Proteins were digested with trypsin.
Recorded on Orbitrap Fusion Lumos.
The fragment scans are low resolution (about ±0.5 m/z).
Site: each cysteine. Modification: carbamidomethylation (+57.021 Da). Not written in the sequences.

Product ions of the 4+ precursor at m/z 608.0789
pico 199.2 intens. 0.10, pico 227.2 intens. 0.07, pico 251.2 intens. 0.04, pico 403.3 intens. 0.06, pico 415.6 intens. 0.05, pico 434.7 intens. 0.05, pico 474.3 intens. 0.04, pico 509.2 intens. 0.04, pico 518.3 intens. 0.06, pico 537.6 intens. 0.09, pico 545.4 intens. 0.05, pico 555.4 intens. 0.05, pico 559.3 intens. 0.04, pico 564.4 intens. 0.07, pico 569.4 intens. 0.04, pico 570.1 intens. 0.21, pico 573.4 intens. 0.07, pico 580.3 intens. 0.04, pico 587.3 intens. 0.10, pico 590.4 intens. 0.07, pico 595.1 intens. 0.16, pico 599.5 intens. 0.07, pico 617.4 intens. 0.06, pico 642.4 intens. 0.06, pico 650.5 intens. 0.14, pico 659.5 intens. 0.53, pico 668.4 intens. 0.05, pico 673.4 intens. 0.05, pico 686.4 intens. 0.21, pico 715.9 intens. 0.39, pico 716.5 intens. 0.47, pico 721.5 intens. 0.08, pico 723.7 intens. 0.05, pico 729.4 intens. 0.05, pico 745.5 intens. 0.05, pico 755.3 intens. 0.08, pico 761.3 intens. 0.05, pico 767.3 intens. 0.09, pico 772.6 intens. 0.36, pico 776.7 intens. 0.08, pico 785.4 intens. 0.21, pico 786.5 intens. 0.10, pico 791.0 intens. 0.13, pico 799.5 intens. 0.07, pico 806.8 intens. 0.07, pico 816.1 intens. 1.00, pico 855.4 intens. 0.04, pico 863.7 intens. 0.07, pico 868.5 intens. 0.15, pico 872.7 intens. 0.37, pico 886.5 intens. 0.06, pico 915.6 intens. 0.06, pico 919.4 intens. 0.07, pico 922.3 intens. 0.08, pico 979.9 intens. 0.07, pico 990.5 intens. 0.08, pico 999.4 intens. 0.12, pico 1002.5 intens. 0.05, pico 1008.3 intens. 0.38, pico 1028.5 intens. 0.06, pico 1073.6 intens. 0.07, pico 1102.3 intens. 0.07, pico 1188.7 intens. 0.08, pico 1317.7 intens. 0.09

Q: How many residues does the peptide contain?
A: It has 22 residues.

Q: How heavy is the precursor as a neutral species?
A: Neutral mass: 2428.286 Da; formula: (m/z − 1.00728) × 4.

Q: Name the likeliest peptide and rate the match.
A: ILGMGDVLSLIEDAEQKVDQKK (confidence 99%)

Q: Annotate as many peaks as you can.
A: y3 = 403.3 | y4 = 518.3 | y5 = 617.4 | y6 = 745.5 | y8 = 1002.5 | y9++ = 537.6 | y10 = 1188.7 | y10++ = 595.1 | y11 = 1317.7 | y11++ = 659.5 | y12++ = 715.9 | y13++ = 772.6 | y14++ = 816.1 | y15++ = 872.7 | y16++ = 922.3 | y18++ = 1008.3 | y20++ = 1102.3 | b2 = 227.2 | b6 = 587.3 | b7 = 686.4 | b8 = 799.5 | b9 = 886.5 | y5-H2O = 599.5 | y11-H2O++ = 650.5 | b6-H2O = 569.4 | b7-H2O = 668.4 | b9-H2O = 868.5 | a2 = 199.2 | a6 = 559.3

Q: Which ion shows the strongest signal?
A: At m/z 816.1: y14++, corresponding to the last 14 residues (SLIEDAEQKVDQKK), charge 2+.

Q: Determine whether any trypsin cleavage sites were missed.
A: 2 in total, after K17 and K21.

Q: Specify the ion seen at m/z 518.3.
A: Ion: y4. m/z: 518.3. Corresponds to the last 4 residues (DQKK), charge 1+.

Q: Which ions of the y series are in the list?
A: y3, y4, y5, y6, y8, y9, y10, y11, y12, y13, y14, y15, y16, y18 and y20.